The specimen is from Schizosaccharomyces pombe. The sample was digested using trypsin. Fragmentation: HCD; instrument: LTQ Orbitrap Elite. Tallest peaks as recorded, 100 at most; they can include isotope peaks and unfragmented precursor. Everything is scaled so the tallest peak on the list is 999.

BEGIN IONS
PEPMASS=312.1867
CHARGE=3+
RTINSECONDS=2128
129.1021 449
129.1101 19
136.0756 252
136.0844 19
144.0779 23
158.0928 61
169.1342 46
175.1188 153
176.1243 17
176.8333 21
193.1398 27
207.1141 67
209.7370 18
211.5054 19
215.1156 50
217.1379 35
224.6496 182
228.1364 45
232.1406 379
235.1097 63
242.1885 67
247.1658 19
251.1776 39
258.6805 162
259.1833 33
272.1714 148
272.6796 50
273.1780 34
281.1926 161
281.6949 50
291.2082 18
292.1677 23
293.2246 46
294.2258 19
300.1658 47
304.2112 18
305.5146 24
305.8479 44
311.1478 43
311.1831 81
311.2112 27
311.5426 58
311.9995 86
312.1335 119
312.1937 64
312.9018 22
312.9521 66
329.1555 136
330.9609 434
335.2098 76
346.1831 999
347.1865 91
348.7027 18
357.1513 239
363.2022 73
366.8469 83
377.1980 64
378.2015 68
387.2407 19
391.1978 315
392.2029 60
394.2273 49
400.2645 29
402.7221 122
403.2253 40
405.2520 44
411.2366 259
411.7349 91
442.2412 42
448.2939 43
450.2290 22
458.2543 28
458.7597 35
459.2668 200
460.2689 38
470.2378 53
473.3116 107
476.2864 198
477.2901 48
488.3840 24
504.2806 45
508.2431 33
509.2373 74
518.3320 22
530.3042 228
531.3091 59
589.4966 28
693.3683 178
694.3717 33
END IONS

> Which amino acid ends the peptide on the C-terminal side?
Residue: arginine (R).

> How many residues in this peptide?
Length: 8 residues.

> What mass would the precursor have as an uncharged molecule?
In daltons, 933.538, from (m/z − 1.00728) × 3.

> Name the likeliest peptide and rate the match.
LKYALNGR
Estimated confidence: 0.99

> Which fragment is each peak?
immonium Y at 136.0756, y1-NH3 at 158.0928, y1 at 175.1188, y1 isotope at 176.1243, int YA-CO at 207.1141, y2-NH3 at 215.1156, int LN at 228.1364, y2 at 232.1406, int YA at 235.1097, b2 at 242.1885, int KY at 292.1677, y3-NH3 at 329.1555, y3 at 346.1831, y3 isotope at 347.1865, int KYA at 363.2022, b3-H2O at 387.2407, y7-NH3^2+ at 402.7221, y7-NH3^2+ isotope at 403.2253, b3 at 405.2520, y7^2+ at 411.2366, y7^2+ isotope at 411.7349, y4-NH3 at 442.2412, a4 at 448.2939, y4 at 459.2668, y4 isotope at 460.2689, b4 at 476.2864, b4 isotope at 477.2901, y5 at 530.3042, y5 isotope at 531.3091, y6 at 693.3683, y6 isotope at 694.3717